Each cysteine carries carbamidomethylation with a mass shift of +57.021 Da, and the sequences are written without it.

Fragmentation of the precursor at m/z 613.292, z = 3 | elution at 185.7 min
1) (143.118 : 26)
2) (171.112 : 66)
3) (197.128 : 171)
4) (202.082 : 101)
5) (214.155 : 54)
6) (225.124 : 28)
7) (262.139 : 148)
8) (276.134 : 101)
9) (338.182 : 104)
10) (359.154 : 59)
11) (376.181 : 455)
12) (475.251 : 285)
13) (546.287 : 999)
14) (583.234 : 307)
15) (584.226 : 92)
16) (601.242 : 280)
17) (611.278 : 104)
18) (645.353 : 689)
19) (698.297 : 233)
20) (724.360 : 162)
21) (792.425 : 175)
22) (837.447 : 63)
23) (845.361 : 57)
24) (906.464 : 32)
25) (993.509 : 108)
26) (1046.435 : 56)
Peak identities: y2 = 262.139, y3 = 376.181, y4 = 475.251, y5 = 546.287, y6 = 645.353, y7 = 792.425, y8 = 906.464, y9 = 993.509, b5 = 601.242, b6 = 698.297, b7 = 845.361, b9 = 1046.435, y3-NH3 = 359.154, b2-NH3 = 225.124, b5-H2O = 583.234, b5-NH3 = 584.226, a2 = 214.155, VA-CO internal = 143.118, VA internal = 171.112, SN internal = 202.082
Top candidate: QLEDDPFSNFVAVNDK, confident
Calculated monoisotopic mass: 1836.8530 Da; Matched intensity: 86%; Bond coverage: 10 of 15; From protein: 30S ribosomal protein S1 (rpsA, Q88M03); Residues: 453-468; Neutral mass: 1836.854 Da; Residues whose order the peaks leave open: Q1-D5, D15-K16

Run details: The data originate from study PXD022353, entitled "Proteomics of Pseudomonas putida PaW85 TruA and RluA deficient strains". Organism: Pseudomonas putida KT2440. Conditions of this sample: strain: PaW85 (KT2440 isogenic); material: whole cells; genotype: wild type; medium: M9 glucose + casamino acids; time: mid-log phase. Digested with trypsin. Instrument of acquisition: LTQ Orbitrap XL.